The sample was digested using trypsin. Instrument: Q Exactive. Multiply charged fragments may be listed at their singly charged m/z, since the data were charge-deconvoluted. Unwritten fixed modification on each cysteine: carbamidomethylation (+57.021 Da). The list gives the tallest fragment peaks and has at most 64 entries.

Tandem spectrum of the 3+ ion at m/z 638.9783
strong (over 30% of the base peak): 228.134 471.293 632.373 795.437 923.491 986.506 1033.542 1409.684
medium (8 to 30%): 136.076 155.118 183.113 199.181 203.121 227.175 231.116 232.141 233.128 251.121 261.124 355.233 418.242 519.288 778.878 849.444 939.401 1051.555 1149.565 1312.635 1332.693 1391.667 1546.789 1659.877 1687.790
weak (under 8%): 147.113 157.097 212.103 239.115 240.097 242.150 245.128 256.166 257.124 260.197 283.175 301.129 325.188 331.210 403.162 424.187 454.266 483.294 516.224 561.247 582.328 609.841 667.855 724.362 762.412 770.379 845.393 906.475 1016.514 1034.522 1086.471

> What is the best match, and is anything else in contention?
#1 GAVMFPYYHSYQPNLK [99%]

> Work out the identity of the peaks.
136.076 imm. Y | 147.113 y1 | 228.134 b3 | 260.197 y2 | 325.188 PNL internal | 424.187 PYY internal | 454.266 y4-NH3 | 471.293 y4 | 561.247 PYYH internal | 582.328 y5-NH3 | 762.412 y6 | 778.878 y12++ | 849.444 y7 | 986.506 y8 | 1149.565 y9 | 1312.635 y10 | 1391.667 y11-H2O | 1409.684 y11 | 1687.790 y13

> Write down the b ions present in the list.
b3.